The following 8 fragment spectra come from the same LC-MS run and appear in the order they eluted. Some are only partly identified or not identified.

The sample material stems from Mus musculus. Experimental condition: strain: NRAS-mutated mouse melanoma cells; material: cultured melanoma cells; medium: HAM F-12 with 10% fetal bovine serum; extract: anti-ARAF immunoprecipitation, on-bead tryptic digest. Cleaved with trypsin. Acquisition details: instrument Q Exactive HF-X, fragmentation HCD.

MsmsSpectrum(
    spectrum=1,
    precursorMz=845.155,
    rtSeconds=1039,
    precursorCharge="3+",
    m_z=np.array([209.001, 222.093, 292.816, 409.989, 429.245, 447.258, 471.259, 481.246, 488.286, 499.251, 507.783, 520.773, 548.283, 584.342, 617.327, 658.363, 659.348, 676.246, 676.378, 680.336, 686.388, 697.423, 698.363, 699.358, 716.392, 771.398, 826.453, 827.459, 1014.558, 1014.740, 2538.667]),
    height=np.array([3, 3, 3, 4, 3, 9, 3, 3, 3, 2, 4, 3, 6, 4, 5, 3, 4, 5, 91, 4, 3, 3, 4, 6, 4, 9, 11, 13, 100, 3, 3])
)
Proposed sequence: no reliable match

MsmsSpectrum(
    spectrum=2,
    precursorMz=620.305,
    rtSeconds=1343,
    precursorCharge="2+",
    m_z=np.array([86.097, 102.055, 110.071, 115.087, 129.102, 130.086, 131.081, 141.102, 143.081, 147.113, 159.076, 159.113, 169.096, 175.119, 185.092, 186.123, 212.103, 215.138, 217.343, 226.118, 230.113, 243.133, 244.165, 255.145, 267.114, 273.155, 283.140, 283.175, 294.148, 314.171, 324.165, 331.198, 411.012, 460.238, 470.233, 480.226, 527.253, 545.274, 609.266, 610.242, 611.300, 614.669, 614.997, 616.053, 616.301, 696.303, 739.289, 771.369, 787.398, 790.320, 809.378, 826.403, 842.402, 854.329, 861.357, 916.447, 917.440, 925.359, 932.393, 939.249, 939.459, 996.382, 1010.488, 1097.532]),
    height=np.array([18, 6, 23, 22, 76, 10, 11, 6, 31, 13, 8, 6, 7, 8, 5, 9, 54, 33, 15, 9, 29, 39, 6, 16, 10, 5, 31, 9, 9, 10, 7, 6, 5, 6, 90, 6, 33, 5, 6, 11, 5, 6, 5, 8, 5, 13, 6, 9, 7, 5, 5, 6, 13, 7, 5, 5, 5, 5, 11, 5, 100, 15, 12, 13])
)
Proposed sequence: TGAAPEWPGPEK, probability 60%; else TGAPAEWPGPEK, probability 15%
Labelled peaks under the best match: 939.459: y8; 470.233: y8(2+); 129.102: y1-18; 212.103: b3-18; 527.253: b6; 143.081: internal AA; 283.140: b4-18; 230.113: b3; 115.087: internal AA-28; 147.113: y1; 842.402: y7; 1010.488: y9; 131.081: a2; 130.086: y1-17; 159.076: b2; 169.096: internal AP; 102.055: imm(E); 141.102: internal AP-28; 611.300: p-18(2+)

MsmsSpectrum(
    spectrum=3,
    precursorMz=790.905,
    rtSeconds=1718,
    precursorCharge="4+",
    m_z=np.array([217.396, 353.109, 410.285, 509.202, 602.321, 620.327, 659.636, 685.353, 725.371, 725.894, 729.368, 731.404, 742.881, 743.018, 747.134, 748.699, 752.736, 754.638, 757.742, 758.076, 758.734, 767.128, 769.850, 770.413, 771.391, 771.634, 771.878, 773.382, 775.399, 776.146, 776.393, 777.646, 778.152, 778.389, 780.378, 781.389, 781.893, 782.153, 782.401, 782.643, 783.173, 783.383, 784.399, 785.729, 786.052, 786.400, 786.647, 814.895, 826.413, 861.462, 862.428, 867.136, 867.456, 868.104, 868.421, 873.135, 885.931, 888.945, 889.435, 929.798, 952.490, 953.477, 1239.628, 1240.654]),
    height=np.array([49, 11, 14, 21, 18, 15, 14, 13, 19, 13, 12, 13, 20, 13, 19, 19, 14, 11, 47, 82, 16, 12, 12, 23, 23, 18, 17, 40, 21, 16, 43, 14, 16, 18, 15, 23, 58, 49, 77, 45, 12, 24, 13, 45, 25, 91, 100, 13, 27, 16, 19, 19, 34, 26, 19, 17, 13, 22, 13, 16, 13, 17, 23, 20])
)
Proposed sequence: unassigned

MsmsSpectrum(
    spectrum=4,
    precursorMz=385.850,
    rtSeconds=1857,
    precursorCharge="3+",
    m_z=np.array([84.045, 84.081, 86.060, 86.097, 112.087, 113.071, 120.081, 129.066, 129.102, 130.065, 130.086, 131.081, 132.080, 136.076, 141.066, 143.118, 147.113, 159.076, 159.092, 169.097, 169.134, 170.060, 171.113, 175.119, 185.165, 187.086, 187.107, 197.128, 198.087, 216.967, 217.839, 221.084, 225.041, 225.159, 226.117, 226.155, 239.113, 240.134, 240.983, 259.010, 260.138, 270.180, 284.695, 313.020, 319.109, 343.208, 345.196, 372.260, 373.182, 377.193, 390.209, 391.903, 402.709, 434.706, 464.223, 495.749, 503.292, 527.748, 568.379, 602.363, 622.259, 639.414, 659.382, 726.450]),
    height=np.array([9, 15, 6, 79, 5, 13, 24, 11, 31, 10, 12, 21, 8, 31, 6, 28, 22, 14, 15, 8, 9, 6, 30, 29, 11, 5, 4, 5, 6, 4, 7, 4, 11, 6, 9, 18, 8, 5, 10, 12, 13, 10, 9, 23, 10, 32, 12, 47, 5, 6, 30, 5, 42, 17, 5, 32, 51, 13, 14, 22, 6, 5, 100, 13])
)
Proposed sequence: not identified
Several fragments fit a peptide of similar m/z: IGVITNR (2+), giving 171.113: b2; 175.119: y1; 270.180: b3; 390.209: y3; 503.292: y4; 602.363: y5; 659.382: y6

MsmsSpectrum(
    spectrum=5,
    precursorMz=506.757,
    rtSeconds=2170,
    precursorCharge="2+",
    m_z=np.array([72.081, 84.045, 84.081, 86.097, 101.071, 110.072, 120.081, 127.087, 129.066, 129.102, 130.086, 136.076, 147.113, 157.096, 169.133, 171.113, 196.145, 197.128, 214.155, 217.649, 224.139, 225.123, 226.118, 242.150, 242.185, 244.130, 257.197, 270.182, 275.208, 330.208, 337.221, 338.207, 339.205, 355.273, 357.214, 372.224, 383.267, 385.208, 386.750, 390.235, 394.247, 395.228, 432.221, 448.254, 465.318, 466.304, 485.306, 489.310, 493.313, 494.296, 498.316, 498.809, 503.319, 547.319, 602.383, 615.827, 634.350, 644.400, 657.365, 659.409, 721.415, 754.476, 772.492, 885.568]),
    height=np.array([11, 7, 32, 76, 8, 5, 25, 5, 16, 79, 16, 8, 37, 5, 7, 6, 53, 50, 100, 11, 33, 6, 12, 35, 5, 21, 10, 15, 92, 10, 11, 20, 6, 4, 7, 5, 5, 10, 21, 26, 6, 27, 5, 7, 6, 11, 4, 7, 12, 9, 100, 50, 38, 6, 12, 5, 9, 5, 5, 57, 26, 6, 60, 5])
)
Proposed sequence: unassigned
Several fragments fit a peptide of similar m/z: QILGVIDKK (2+), giving 147.113: y1; 242.150: b2; 275.208: y2; 390.235: y3; 503.319: y4; 602.383: y5; 659.409: y6; 772.492: y7

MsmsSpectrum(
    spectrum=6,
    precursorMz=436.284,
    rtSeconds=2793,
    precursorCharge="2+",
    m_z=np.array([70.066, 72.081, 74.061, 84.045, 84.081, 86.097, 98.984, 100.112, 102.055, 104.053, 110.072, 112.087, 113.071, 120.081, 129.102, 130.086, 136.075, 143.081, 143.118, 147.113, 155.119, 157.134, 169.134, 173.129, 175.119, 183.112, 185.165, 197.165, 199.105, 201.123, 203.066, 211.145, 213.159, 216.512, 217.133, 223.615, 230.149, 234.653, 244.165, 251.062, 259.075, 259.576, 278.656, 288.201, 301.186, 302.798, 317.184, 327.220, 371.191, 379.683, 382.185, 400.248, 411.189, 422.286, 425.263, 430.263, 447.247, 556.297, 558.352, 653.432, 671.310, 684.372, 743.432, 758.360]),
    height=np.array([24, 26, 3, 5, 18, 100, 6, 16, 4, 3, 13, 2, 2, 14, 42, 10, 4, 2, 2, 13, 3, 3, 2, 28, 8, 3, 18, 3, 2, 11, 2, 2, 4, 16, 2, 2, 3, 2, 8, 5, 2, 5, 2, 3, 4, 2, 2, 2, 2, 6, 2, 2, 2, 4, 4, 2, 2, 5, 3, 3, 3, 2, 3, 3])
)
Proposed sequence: no peptide assigned

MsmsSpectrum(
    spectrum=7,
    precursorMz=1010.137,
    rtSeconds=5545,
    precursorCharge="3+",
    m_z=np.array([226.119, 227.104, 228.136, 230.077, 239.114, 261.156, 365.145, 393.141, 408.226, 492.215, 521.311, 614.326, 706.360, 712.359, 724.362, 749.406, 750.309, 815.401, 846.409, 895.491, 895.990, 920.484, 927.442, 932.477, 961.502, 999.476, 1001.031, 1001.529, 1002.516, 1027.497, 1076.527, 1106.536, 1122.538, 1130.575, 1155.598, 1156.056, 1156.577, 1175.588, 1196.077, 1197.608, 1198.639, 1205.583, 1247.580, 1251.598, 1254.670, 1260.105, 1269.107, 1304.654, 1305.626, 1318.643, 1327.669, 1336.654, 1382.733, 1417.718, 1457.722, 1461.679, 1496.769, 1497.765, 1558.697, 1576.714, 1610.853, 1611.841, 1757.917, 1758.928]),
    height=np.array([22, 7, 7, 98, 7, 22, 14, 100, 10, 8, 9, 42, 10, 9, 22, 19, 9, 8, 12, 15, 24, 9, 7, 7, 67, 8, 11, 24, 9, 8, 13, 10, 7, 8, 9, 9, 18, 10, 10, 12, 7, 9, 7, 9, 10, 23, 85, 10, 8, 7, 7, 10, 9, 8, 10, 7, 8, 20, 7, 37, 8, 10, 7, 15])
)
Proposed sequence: not identified

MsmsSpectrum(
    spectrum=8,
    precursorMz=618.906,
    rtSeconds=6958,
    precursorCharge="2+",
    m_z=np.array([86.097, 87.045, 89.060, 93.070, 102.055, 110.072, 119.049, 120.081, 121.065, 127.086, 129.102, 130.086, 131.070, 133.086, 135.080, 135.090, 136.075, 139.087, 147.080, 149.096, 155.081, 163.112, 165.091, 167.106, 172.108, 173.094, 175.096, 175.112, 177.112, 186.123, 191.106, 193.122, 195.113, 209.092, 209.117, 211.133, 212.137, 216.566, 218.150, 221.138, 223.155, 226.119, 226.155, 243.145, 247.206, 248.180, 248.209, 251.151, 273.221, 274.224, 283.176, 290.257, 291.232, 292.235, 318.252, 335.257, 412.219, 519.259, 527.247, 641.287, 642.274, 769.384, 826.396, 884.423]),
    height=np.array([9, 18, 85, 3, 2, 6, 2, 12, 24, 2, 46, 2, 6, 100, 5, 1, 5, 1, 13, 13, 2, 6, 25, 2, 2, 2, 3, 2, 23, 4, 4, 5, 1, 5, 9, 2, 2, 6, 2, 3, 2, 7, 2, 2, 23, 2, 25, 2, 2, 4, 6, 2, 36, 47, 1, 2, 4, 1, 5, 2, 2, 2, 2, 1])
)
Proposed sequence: none found